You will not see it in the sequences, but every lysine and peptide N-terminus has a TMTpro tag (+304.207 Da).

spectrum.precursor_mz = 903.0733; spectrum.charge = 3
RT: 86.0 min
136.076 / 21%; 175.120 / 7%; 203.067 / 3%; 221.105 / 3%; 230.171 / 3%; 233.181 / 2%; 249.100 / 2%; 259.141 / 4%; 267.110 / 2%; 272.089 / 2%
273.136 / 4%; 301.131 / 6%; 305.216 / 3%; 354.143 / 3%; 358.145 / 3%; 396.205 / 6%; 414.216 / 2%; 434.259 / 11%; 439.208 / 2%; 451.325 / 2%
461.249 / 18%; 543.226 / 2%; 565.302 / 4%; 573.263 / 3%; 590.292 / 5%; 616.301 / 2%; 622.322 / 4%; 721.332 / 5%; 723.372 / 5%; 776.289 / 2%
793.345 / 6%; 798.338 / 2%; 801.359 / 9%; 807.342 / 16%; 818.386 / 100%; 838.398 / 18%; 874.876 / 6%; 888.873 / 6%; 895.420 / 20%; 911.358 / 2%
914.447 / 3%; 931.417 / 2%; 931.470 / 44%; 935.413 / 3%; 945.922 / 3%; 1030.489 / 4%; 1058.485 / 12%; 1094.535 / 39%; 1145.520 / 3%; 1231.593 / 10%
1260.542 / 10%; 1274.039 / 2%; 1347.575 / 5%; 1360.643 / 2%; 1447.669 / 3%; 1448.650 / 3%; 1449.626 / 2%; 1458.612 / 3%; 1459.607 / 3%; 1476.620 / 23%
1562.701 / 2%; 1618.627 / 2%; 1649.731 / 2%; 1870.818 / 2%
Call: EMGTDGYSDSEHYLPMEGQTR
Estimated probability: 99%
Mods: only the fixed ones; Elemental formula: C107[13C]7H172N28[15N]2O42S2; Calculated mass: 2706.1862 Da; Mass error: +4.4 ppm; Intensity explained: 90%; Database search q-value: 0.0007; Precursor neutral mass: 2706.198 Da; Stretches of unproven order: G18-T20
Annotation:
| m/z | ion |
|---|---|
| 175.120 | y1 +R |
| 461.249 | y4 +GQT |
| 590.292 | y5 +E |
| 721.332 | y6 +M |
| 818.386 | y7 +P |
| 931.470 | y8 +L |
| 1094.535 | y9 +Y |
| 1231.593 | y10 +H |
| 616.301 | y10++ |
| 1360.643 | y11 +E |
| 1447.669 | y12 +S |
| 1562.701 | y13 +D |
| 1649.731 | y14 +S |
| 935.413 | y16++ +GY |
| 434.259 | b1 +E |
| 565.302 | b2 +M |
| 622.322 | b3 +G |
| 723.372 | b4 +T |
| 838.398 | b5 +D |
| 895.420 | b6 +G |
| 1058.485 | b7 +Y |
| 1145.520 | b8 +S |
| 1260.542 | b9 +D |
| 1347.575 | b10 +S |
| 1476.620 | b11 +E |
| 807.342 | b12++ +H |
| 888.873 | b13++ +Y |
| 259.141 | y2-NH3 |
| 573.263 | y5-NH3 |
| 801.359 | y7-NH3 |
| 914.447 | y8-NH3 |
| 1458.612 | b11-H2O |
| 798.338 | b12-H2O++ |
| 1030.489 | a7 |
| 203.067 | internal SD |
| 249.100 | internal EH-H2O |
| 267.110 | internal EH |
| 273.136 | internal HY-CO |
| 301.131 | internal HY |
| 354.143 | internal SEH |
| 358.145 | internal PME |
| 414.216 | internal HYL |
| 543.226 | internal PMEGQ |
| 136.076 | immonium Y |
| 305.216 | whole tag |
| 1459.607 | b11-H2O isotope |

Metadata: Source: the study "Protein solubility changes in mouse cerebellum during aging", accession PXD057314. The sample derives from Mus musculus. The study examines how protein solubility in mouse cerebellum changes with age, profiling soluble and insoluble (insolubilome) tissue fractions. Samples were pooled in one 18-plex TMT set, and each run is one basic pH reverse phase fraction of that pooled mix. Conditions of this sample: run type: fraction series; material: cerebellum; fraction: 30. Protease for the digest: trypsin. Run on Orbitrap Exploris 480, fragmented with HCD.